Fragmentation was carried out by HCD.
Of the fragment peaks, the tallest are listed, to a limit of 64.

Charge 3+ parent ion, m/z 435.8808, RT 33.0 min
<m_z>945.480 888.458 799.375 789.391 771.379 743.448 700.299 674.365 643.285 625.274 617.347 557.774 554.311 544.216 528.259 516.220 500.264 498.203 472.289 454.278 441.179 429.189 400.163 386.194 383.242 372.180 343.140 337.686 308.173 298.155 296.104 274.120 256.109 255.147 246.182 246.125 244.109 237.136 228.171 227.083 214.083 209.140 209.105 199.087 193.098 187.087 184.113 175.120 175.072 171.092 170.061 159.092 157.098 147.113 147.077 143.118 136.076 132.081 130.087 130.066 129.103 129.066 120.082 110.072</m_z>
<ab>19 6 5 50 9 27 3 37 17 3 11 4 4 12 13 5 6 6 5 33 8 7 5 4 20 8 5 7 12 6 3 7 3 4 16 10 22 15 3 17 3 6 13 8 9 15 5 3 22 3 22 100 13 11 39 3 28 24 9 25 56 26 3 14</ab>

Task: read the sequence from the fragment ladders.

The precursor, m/z 435.8808 with charge state 3+, has neutral mass 1304.621 Da.

Take water plus a proton (19.018) as the start and read the y series from the C-terminus:
y1 147.113: +128.095 = K
y2 246.182: +99.069 = V
y3 383.242: +137.060 = H
y4 454.278: +71.036 = A
y5 617.347: +163.069 = Y
y6 674.365: +57.018 = G
y7 789.391: +115.026 = D
y8 888.458: +99.067 = V
y9 945.480: +57.022 = G
Intact peptide (MH+) less the final y ion: 360.15 = an unread stretch

So far the sequence reads [360.15]GVDGYAHVK, with masses in place of the unread parts.

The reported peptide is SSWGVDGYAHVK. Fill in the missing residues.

SSW weighs 360.143, for the gap of 360.15.
Calculated mass 1304.615 Da; observed 1304.621 Da.

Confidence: secure
Annotated peaks: 110.07 imm H | 129.10 y1-18 | 130.09 y1-17 | 136.08 imm Y | 147.08 a2 | 147.11 y1 | 157.10 int(GV) | 159.09 imm W | 175.07 b2 | 209.11 int(AH) | 209.14 int(HV-28) | 228.17 y2-18 | 237.14 int(HV) | 244.11 int(WG) | 246.13 int(SW-28) | 246.18 y2 | 256.11 int(SW-18) | 274.12 int(SW) | 308.17 int(AHV) | 337.69 y6^2+ | 343.14 b3-18 | 383.24 y3 | 386.19 y7-18^2+ | 400.16 b4-18 | 429.19 int(GYAH) | 454.28 y4 | 557.77 y10-17^2+ | 617.35 y5 | 674.37 y6 | 771.38 y7-18 | 789.39 y7 | 888.46 y8 | 945.48 y9